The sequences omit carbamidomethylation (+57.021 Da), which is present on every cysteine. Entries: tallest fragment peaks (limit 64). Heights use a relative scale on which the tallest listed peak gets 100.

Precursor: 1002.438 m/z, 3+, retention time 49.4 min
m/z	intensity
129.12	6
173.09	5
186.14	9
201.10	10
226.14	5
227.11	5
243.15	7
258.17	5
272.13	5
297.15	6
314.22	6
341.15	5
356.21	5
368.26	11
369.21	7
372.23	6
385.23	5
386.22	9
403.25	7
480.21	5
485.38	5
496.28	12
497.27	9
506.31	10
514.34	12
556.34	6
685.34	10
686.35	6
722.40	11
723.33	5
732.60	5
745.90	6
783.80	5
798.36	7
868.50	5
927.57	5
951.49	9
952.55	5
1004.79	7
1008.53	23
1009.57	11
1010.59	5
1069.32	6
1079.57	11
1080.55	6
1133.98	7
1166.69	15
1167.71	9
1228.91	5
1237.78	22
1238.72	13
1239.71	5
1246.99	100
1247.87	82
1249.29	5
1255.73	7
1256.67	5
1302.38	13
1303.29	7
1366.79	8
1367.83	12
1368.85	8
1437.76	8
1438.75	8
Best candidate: EAANQPEEEAEIEKAEASAGGGDTDTEEK, 99%
Mods: none; Elemental formula: C120H189N33O57; Calculated mass: 3004.2905 Da; Bond coverage: 14 of 28; Residues whose order the peaks leave open: E1-A2, P6-E8, A10-K14, E16-A17, G21-D23, T24-D25, T26-K29
Labelled peaks:
- 1246.99: y24^2
- 1008.53: y10
- 1237.78: y24-H2O^2 or y13
- 1166.69: y12
- 496.28: b5-H2O
- 514.34: b5
- 1367.83: y26^2
- 722.40: y6
- 1079.57: y11
- 368.26: b4-H2O
- 1009.57: y10+i
- 506.31: y4
- 201.10: b2
- 386.22: b4
- 1167.71: y12+i
- 951.49: y9
- 1366.79: y14
- 1437.76: y15
- 1004.79: y20^2
- 129.12: y1-H2O
- 1069.32: y21^2
- 1080.55: y11+i
- 952.55: y9+i
- 272.13: b3

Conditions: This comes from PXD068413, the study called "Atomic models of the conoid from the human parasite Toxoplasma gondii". Sample source (organism): Toxoplasma gondii. The proteins underwent trypsin digestion. Source instrument: Orbitrap Eclipse. Fragment m/z values are accurate only to about 0.5.